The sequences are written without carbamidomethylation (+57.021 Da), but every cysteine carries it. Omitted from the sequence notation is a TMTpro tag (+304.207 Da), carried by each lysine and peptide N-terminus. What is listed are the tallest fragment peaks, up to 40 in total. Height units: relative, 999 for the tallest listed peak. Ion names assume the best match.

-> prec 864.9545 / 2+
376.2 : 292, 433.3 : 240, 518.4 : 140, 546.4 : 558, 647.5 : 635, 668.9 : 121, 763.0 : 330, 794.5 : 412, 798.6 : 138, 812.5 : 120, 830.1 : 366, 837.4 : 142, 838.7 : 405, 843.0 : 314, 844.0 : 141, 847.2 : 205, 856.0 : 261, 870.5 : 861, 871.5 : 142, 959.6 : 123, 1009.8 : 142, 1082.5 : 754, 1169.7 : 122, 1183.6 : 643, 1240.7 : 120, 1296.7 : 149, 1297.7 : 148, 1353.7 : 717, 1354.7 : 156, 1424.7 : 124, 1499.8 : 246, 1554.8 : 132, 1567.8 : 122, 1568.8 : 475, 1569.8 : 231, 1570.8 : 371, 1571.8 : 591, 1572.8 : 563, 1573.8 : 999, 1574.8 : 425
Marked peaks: 870.5 = y7, 1082.5 = y9 +PD, 1183.6 = y10 +T, 1296.7 = y11 +I, 1353.7 = y12 +G, 376.2 = b1 +A, 433.3 = b2 +G, 546.4 = b3 +I, 647.5 = b4 +T, 1169.7 = b8, 1240.7 = b9 +A, 1554.8 = b12 +GWA, 518.4 = a3, 856.0 = p-H2O^2+, 871.5 = y7 iso1, 1354.7 = y12 iso1
Interpretation: AGITPDFYAGWAR
Match probability: 0.99
Alternative assignments: none close
Mods: only the fixed ones
Formula: C75[13C]7H118N18[15N]2O21
Calculated monoisotopic mass: 1727.8956 Da
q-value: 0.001
Source protein: Flagellar hook-length control protein FliK (KY5_7610, A0A291QM47)
Protein positions: 87-99
Species: Streptomyces formicae

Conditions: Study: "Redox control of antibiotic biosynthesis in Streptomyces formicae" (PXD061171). The sample was obtained from Streptomyces formicae. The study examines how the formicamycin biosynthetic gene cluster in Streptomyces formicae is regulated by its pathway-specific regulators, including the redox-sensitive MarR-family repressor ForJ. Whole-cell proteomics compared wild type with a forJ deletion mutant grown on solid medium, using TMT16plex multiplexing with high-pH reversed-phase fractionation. Recorded for this sample: material: whole-cell biomass; medium: SFM agar; time: 5 days growth. The proteins had been digested by trypsin. Instrument used: Orbitrap Eclipse. Fragmentation used: CID. Expect fragment mass errors of up to 0.5 m/z.